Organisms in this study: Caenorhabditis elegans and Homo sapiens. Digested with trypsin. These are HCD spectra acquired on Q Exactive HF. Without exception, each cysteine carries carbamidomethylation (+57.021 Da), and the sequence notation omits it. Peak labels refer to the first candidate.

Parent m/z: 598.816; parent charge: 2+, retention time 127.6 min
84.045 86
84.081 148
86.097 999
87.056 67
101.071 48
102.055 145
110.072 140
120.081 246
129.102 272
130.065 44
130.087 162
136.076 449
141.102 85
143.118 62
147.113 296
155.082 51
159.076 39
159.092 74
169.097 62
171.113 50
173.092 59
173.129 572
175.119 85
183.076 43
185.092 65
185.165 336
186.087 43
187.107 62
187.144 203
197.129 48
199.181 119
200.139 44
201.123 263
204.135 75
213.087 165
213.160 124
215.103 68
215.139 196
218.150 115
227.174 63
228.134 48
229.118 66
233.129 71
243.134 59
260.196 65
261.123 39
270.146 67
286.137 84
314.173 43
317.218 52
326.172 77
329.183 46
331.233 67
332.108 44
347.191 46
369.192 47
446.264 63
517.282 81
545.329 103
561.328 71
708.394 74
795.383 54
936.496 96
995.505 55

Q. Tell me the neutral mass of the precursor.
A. Mass (neutral) 1195.617 Da, computed as (m/z − 1.00728) × 2.

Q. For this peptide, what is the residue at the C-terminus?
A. Lysine (K).

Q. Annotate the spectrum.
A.
- y1 +K, 147.113
- y2 +A, 218.150
- y3 +E, 347.191
- y5 +TI, 561.328
- y6 +F, 708.394
- y8 +DL, 936.496
- y9²⁺ +P, 517.282
- b2 +YP, 261.123
- y1-H2O, 129.102
- y1-NH3, 130.087
- y2-H2O, 200.139
- y2-NH3, 201.123
- y3-H2O, 329.183
- a2, 233.129
- internal-IEA, 314.173
- internal-PDL, 326.172
- Imm-E-H2O, 84.045
- Imm-K-NH3, 84.081
- Imm-L/I, 86.097
- Imm-E, 102.055
- Imm-F, 120.081
- Imm-Y, 136.076

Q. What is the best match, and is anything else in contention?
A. YPDLFTIEAK
ID confidence: 99%